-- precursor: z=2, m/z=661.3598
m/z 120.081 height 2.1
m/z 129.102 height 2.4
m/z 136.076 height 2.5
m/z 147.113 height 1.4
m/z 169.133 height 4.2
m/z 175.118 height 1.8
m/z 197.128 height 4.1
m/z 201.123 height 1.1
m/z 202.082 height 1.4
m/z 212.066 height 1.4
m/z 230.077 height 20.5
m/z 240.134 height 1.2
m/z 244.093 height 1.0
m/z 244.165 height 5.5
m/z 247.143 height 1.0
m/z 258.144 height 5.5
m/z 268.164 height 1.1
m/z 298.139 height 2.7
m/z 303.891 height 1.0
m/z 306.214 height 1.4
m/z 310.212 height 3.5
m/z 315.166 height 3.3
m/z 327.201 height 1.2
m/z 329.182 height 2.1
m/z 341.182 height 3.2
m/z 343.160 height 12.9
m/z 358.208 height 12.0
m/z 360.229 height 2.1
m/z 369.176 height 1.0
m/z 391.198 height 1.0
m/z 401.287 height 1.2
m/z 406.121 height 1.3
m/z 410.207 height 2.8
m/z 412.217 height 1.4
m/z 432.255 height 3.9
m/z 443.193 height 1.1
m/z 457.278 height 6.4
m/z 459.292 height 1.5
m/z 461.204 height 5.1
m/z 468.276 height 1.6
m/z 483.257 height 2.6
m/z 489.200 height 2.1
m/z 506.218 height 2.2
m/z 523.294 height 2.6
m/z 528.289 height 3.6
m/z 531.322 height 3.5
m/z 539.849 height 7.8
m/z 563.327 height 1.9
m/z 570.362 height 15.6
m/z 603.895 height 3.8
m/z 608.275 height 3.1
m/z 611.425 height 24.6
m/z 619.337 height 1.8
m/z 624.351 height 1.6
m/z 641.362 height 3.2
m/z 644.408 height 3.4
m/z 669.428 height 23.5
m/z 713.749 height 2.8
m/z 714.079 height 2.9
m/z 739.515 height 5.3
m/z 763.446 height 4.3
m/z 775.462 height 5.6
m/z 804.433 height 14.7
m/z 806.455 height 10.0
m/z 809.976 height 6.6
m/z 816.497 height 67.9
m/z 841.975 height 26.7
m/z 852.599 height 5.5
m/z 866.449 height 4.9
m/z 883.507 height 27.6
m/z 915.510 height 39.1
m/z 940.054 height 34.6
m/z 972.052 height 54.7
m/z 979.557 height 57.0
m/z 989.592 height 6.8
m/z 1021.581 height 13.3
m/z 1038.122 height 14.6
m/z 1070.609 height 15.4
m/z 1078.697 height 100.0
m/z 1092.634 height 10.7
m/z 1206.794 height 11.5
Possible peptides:
1. DNLYFVLVNPK [99%]
Modifications: none; Precursor error: -2.1 ppm; Matched intensity: 33%; Cleavages seen: 9 of 10; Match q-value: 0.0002; Measured neutral mass: 1320.705 Da
Marked peaks:
m/z 120.081: Imm-F
m/z 129.102: y1-H2O
m/z 136.076: Imm-Y
m/z 147.113: y1
m/z 202.082: a2
m/z 212.066: b2-H2O
m/z 230.077: b2
m/z 244.165: y2
m/z 315.166: a3
m/z 327.201: int LVN
m/z 341.182: y3-NH3
m/z 343.160: b3
m/z 358.208: y3
m/z 360.229: int FVL
m/z 391.198: int NLY
m/z 410.207: int YFV
m/z 457.278: y4
m/z 489.200: b4-NH3
m/z 523.294: int LYFV
m/z 570.362: y5
m/z 669.428: y6
m/z 816.497: y7
m/z 979.557: y8
m/z 1092.634: y9

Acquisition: The sample was taken from Polytomella sp. SAG 198.80. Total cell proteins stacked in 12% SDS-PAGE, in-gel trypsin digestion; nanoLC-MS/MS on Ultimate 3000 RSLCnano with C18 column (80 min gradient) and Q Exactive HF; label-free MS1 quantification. The sample: strain: SAG 198.80; material: cells; medium: HBP medium with butyrate (1 gC/L); time: exponential growth phase. Proteolytic enzyme: trypsin. Spectra were acquired on Q Exactive HF.